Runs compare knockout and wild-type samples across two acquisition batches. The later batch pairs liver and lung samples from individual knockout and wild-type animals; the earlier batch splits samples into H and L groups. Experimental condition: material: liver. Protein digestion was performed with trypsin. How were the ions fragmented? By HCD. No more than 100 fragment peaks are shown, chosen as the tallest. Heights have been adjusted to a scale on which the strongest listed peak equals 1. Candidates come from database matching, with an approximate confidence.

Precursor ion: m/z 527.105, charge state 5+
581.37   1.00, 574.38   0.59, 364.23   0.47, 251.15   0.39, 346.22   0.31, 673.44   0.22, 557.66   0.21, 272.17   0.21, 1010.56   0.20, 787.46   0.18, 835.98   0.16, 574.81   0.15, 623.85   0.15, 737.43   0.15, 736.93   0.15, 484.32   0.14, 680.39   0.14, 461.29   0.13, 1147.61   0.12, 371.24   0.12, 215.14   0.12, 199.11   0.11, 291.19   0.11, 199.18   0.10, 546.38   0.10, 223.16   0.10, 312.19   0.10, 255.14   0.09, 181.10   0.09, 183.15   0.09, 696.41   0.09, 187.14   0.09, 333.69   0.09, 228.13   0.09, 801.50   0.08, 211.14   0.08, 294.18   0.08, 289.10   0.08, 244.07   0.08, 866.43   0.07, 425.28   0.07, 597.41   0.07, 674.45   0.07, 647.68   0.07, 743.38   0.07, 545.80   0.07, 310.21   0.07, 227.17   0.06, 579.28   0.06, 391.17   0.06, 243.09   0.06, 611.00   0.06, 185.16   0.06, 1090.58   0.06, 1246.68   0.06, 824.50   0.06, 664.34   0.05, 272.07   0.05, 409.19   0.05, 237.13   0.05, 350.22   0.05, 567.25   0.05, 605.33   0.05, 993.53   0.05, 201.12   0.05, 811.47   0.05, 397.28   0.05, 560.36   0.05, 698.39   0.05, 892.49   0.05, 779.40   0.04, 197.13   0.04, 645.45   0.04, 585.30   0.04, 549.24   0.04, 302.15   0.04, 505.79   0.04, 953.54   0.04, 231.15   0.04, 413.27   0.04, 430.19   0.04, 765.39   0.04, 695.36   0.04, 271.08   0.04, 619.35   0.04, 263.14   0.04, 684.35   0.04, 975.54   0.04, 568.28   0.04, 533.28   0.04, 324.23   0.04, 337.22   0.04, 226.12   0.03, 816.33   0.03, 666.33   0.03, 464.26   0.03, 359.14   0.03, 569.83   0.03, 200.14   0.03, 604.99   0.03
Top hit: HLLPLVQC(+57.02)PTLIVHGEKDPLVPR
Certainty: 0.90
Modified residues: carbamidomethylation on C8
Molecular formula: C120H199N33O31S
Explained intensity: 70%
Bonds covered: 19 of 22
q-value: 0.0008
Precursor neutral mass: 2630.489 Da
Residues the ladder does not order: H1-L2, L5-V6, P22-R23
Identified fragments:
int. PT-H2O	181.10
int. LP-CO	183.15
int. TL-CO	187.14
int. VP	197.13
int. PT	199.11
int. LL-CO	199.18
int. VQ-CO	200.14
int. LP	211.14
int. TL	215.14
a2	223.16
int. LL	227.17
int. VQ	228.13
b4^2+	231.15
int. VH	237.13
b2	251.15
y2-NH3	255.14
y2	272.17
int. QC(+57.02)	289.10
y5^2+	291.19
int. PTL-H2O	294.18
int. PLV	310.21
int. PTL	312.19
int. LLP	324.23
b6^2+	337.22
b3-H2O	346.22
int. IVH	350.22
int. C(+57.02)PT	359.14
b3	364.23
y3	371.24
int. PTLI	425.28
int. GEKD	430.19
b4	461.29
y4	484.32
y9^2+	505.79
y15^3+	557.66
y5	581.37
y16^3+	611.00
y11^2+	623.85
b6	673.44
y12^2+	680.39
y6	696.41
y13^2+	736.93
y13^2+ 13C	737.43
y14^2+	787.46
b7	801.50
b14^2+	811.47
y7	824.50
y15^2+	835.98
y8	953.54
y9-NH3	993.53
y9	1010.56
y10	1147.61
y11	1246.68